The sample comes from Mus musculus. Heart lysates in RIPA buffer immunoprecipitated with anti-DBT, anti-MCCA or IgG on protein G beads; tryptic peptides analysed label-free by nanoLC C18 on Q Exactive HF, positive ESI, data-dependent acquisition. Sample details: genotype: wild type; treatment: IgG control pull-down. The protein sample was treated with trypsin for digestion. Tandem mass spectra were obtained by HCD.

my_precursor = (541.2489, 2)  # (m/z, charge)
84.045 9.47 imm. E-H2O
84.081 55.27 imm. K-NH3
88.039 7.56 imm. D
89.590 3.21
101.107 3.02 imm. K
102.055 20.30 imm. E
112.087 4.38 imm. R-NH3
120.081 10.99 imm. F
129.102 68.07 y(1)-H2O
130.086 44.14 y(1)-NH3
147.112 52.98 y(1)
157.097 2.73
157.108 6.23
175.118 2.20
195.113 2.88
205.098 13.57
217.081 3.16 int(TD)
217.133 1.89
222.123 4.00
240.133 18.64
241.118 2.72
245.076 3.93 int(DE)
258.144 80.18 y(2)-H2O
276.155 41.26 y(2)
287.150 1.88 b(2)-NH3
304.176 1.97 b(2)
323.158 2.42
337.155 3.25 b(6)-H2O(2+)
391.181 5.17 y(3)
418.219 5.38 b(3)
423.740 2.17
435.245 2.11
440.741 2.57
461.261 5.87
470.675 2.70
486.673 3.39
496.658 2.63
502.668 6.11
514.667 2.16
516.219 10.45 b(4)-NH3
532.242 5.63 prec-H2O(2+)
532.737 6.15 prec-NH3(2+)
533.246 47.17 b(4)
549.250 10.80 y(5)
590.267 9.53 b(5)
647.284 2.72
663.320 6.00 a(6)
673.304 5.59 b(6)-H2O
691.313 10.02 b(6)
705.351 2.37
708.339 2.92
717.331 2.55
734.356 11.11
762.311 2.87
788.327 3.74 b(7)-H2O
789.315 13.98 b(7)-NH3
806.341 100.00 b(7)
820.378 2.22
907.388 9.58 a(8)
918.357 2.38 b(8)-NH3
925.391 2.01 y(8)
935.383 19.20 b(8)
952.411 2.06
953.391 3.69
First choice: RFNDGTDEK
Confidence: secure
Molecular formula: C44H68N14O18 | Monoisotopic mass: 1080.4836 Da | Explained intensity: 85% | Bond coverage: 8 of 8 | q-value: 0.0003 | Precursor neutral mass: 1080.483 Da